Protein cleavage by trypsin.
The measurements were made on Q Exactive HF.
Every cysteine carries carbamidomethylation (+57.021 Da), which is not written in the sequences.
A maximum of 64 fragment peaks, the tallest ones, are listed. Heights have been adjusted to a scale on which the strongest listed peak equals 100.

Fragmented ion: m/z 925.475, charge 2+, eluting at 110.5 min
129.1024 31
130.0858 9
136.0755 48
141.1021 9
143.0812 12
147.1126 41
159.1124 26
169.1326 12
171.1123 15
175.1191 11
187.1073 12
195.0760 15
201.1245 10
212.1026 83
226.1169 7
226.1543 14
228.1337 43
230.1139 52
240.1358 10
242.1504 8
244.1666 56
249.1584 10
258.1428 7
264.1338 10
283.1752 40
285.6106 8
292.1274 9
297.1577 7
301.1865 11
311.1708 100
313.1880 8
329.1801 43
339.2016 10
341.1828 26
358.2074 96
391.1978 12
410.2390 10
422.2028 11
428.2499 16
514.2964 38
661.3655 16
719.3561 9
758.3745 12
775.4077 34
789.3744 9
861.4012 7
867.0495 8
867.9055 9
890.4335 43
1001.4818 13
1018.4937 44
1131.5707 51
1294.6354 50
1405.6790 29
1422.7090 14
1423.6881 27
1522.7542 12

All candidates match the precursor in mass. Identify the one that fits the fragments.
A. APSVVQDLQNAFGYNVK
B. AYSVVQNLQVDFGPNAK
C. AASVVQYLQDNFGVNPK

Chosen: C (AASVVQYLQDNFGVNPK). Matched b and y ion counts: 1 for A, 1 for B and 15 for C.

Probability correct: 99%
Interpreted peaks:
| m/z | ion |
|---|---|
| 147.1126 | y1 |
| 244.1666 | y2 |
| 358.2074 | y3 |
| 514.2964 | y5 |
| 661.3655 | y6 |
| 775.4077 | y7 |
| 890.4335 | y8 |
| 1018.4937 | y9 |
| 1131.5707 | y10 |
| 1294.6354 | y11 |
| 1422.7090 | y12 |
| 143.0812 | b2 |
| 230.1139 | b3 |
| 329.1801 | b4 |
| 428.2499 | b5 |
| 129.1024 | y1-H2O |
| 130.0858 | y1-NH3 |
| 226.1543 | y2-H2O |
| 341.1828 | y3-NH3 |
| 758.3745 | y7-NH3 |
| 1405.6790 | y12-NH3 |
| 212.1026 | b3-H2O |
| 311.1708 | b4-H2O |
| 410.2390 | b5-H2O |
| 301.1865 | a4 |
| 159.1124 | int SV-CO |
| 187.1073 | int SV |
| 228.1337 | int VQ |
| 240.1358 | int ASV-H2O |
| 242.1504 | int LQ |
| 258.1428 | int ASV |
| 264.1338 | int QY-CO |
| 292.1274 | int QY |
| 391.1978 | int VQY |
| 136.0755 | imm. Y |